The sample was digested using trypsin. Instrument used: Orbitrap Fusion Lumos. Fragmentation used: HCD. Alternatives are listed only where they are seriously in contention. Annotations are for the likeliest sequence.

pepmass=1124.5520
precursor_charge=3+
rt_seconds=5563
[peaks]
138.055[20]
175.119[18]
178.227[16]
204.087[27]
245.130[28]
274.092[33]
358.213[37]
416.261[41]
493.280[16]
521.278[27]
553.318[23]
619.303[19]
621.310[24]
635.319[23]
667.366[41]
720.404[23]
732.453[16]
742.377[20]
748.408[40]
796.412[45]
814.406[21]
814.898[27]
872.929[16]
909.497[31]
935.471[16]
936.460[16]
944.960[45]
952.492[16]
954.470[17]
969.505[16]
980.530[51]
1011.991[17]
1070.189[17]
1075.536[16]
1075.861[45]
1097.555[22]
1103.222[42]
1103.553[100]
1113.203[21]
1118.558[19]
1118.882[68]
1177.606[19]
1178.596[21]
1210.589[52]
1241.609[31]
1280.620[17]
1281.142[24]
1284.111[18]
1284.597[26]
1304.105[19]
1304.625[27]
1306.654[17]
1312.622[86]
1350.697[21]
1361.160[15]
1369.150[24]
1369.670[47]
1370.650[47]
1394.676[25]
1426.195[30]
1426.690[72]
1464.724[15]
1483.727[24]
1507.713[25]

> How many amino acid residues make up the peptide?
29 residues.

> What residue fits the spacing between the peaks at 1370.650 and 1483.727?
The difference is 113.077, which corresponds to leucine or isoleucine (L/I), residue mass 113.084.

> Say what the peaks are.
[(1103.55, "prec-CH4SO³⁺ M+1"), (1312.62, "y23²⁺"), (1426.69, "y25²⁺ M+1"), (1118.88, "prec-NH3³⁺"), (1210.59, "y21²⁺"), (980.53, "y9"), (1370.65, "y12"), (796.41, "y7"), (1103.22, "prec-CH4SO³⁺"), (416.26, "y4"), (667.37, "y6"), (748.41, "b6"), (358.21, "b3"), (1241.61, "y11"), (909.50, "y8"), (1426.20, "y25²⁺"), (245.13, "b2"), (521.28, "b4"), (1507.71, "y26²⁺"), (1483.73, "y13"), (621.31, "y11²⁺"), (1369.15, "y24²⁺"), (635.32, "b5"), (553.32, "y5"), (1350.70, "b12"), (742.38, "y13²⁺"), (1118.56, "prec-H2O³⁺"), (1177.61, "y11-CH4SO"), (1304.11, "y23-NH3²⁺"), (1284.11, "y22²⁺"), (175.12, "y1"), (1306.65, "y12-CH4SO"), (1280.62, "y23-CH4SO²⁺"), (954.47, "y16²⁺"), (952.49, "b8"), (872.93, "y15²⁺"), (493.28, "a4"), (935.47, "b8-NH3"), (1464.72, "b13")]

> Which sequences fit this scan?
FPLYNLGFGNNLNYNFLENM(ox)ALENHGLAR
Confidence in the match: fairly high

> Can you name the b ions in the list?
b2, b3, b4, b5, b6, b8, b12 and b13.

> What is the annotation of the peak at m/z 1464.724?
Ion: b13. m/z: 1464.724. Corresponds to the first 13 residues (FPLYNLGFGNNLN), charge 1+.

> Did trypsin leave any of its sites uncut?
No, none.